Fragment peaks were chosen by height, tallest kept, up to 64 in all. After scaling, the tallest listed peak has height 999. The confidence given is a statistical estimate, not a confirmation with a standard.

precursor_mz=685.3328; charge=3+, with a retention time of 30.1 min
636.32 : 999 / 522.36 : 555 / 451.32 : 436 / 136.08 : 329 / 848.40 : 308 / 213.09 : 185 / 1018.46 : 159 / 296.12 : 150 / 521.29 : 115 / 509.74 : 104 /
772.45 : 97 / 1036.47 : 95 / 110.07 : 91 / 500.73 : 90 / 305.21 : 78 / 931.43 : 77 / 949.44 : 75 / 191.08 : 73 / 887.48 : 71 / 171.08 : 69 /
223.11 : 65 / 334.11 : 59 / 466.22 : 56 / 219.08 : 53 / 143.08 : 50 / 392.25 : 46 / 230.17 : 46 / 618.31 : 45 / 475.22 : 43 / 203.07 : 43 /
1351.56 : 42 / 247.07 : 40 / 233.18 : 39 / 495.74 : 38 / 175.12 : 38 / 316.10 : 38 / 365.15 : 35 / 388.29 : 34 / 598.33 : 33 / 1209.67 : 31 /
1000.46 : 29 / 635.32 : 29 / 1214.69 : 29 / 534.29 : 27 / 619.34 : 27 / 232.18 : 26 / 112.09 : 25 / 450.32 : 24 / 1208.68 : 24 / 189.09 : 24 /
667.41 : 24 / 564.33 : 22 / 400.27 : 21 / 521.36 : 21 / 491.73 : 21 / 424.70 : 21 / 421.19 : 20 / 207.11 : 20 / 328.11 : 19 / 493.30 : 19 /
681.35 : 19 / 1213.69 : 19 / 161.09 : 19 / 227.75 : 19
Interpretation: (tmtpro)-SEDPDTSMDSYAK(tmtpro)
Probability: 0.99
Lower-ranked matches: none found
Modifications: a TMTpro tag on the N-terminus and a TMTpro tag on K13 | Formula: C74[13C]14H138N16[15N]4O33S | Theoretical neutral mass: 2052.9807 Da | Matched intensity: 75% | Cleavages seen: 10 of 12 | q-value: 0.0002 | Taxon: Homo sapiens | Measured neutral mass: 2052.977 Da
Peak assignments:
636.32 : 999 b3 / 522.36 : 555 y2 / 451.32 : 436 y1 / 136.08 : 329 imm Y / 848.40 : 308 b5 / 213.09 : 185 int(DP) / 1018.46 : 159 b7-H2O / 296.12 : 150 none / 521.29 : 115 b2 / 509.74 : 104 none /
772.45 : 97 y4 / 1036.47 : 95 b7 / 110.07 : 91 none / 500.73 : 90 none / 305.21 : 78 whole tag / 931.43 : 77 b6-H2O / 949.44 : 75 b6 / 191.08 : 73 int(SM-CO) / 887.48 : 71 y5 / 171.08 : 69 int(TS-H2O) /
223.11 : 65 none / 334.11 : 59 int(SMD) / 466.22 : 56 none / 219.08 : 53 int(SM) / 143.08 : 50 none / 392.25 : 46 b1 / 230.17 : 46 none / 618.31 : 45 b3-H2O / 475.22 : 43 none / 203.07 : 43 int(DS) /
1351.56 : 42 b10-H2O / 247.07 : 40 int(MD) / 233.18 : 39 none / 495.74 : 38 none / 175.12 : 38 none / 316.10 : 38 int(SMD-H2O) / 365.15 : 35 none / 388.29 : 34 none / 598.33 : 33 none / 1209.67 : 31 none /
1000.46 : 29 none / 635.32 : 29 none / 1214.69 : 29 none / 534.29 : 27 none / 619.34 : 27 none / 232.18 : 26 none / 112.09 : 25 none / 450.32 : 24 none / 1208.68 : 24 none / 189.09 : 24 int(TS) /
667.41 : 24 y3-H2O / 564.33 : 22 none / 400.27 : 21 none / 521.36 : 21 none / 491.73 : 21 none / 424.70 : 21 none / 421.19 : 20 none / 207.11 : 20 none / 328.11 : 19 int(DPD) / 493.30 : 19 a2 /
681.35 : 19 none / 1213.69 : 19 none / 161.09 : 19 int(TS-CO) / 227.75 : 19 none

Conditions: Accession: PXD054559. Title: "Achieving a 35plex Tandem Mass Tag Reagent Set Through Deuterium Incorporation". The sample derives from Homo sapiens. Experimental condition: material: cells. The enzyme used for digestion was trypsin. How were the ions fragmented? By HCD.